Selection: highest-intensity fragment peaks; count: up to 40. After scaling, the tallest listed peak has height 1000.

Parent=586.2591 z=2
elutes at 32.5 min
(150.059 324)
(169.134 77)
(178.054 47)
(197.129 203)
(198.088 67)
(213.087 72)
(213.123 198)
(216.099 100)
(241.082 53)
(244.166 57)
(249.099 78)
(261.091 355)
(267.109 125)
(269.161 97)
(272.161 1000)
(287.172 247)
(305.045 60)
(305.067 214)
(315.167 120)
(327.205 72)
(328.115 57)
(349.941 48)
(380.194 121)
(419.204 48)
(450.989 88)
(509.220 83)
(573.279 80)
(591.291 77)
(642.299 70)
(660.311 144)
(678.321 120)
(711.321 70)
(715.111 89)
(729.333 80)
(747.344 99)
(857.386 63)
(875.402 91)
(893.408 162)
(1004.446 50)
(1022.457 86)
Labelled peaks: y1 +M (150.059), b2 +EH (267.109), b3 +L (380.194), b6 +GPG (591.291), b7 +S (678.321), b9 +SQ (893.408), b10 +E (1022.457), y2-H2O (261.091), b2-H2O (249.099), b4-H2O (419.204), b6-H2O (573.279), b7-H2O (660.311), b8-H2O (747.344), b9-H2O (875.402), b10-H2O (1004.446)
Suggested sequence: EHLGPGSSQEM
ID confidence: 99%
Alternatives: nothing close
Formula: C47H74N14O19S
Cleavages seen: 6 of 10
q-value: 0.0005
Protein match: Secretogranin-2 (Scg2, Q03517)
Position in protein: 549-559
Species: Mus musculus
Observed mass: 1170.504 Da
Specificity: one end was not made by the enzyme
Stretches of unproven order: E1-H2, G4-G6, S8-Q9

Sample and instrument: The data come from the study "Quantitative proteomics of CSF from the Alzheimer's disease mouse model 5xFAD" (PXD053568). Organism(s): Mus musculus. The study tests how amyloid pathology in the 5xFAD Alzheimer's disease mouse model changes the cerebrospinal fluid proteome, using an improved CSF collection method. CSF from 7-month-old 5xFAD mice and wild-type littermates (n = 5 each) was analysed by label-free LC-MS/MS with both data-dependent and data-independent acquisition. Experimental condition: material: cerebrospinal fluid. Protein digestion was performed with trypsin. The instrument in this experiment was Q Exactive HF; ions were fragmented by HCD.